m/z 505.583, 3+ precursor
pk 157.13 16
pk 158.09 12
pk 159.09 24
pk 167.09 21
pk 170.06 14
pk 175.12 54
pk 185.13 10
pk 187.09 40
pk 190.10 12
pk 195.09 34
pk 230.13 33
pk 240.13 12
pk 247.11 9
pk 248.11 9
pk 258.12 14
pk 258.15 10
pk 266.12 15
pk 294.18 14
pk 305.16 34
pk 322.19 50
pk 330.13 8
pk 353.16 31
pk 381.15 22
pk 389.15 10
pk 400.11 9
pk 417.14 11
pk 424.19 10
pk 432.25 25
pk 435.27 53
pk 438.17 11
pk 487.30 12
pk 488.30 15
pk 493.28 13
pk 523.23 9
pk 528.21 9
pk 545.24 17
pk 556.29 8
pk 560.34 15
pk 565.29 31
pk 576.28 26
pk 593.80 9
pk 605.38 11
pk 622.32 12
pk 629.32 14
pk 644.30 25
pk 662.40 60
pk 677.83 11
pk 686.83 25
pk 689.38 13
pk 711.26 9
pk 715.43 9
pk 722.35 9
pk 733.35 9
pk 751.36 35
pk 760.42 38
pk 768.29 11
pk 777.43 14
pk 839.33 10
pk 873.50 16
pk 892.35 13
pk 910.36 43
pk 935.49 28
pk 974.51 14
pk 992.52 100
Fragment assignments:
- 157.13: int AL-CO
- 158.09: y1-NH3+
- 167.09: int GH-CO
- 175.12: y1+
- 185.13: int AL
- 195.09: int GH
- 266.12: int AGH
- 305.16: y2-NH3+
- 322.19: y2+
- 353.16: int HGGT
- 381.15: int DAGH
- 435.27: y3+
- 523.23: b6+
- 556.29: y11-H2O++
- 565.29: y11++
- 593.80: y12++
- 605.38: y5+
- 629.32: y13++
- 662.40: y6+
- 677.83: y14-H2O++
- 686.83: y14++
- 722.35: y15++
- 777.43: y7+
- 892.35: b11-H2O+
- 910.36: b11+
- 935.49: y9+
- 974.51: y10-H2O+
- 992.52: y10+
Candidate: AADAGHGGTDGVALFR (prob. 0.99)
Elemental formula: C64H99N21O22; Bonds covered: 13 of 15; Protein match: Phosphoribosylformylglycinamidine synthase subunit PurQ (purQ, Q5LS78); Protein positions: 198-213; Measured neutral mass: 1513.727 Da; Residues whose order the peaks leave open: G8-T9, V12-A13
Probably mixed in: KWDDVLAEKGVEK/3 at m/z 506.27, with y4+ 432.25, b4+ 545.24, y5+ 560.34, b5+ 644.30, y6+ 689.38, y7+ 760.42, y8+ 873.50

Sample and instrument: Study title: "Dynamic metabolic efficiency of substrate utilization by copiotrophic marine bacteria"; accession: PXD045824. Organisms in this study: Alteromonas macleodii and Ruegeria pomeroyi DSS-3. Experimental condition: strain: DSS-3; material: cells; medium: glucose + acetate. Digestion: trypsin. For these measurements the instrument was Orbitrap Fusion.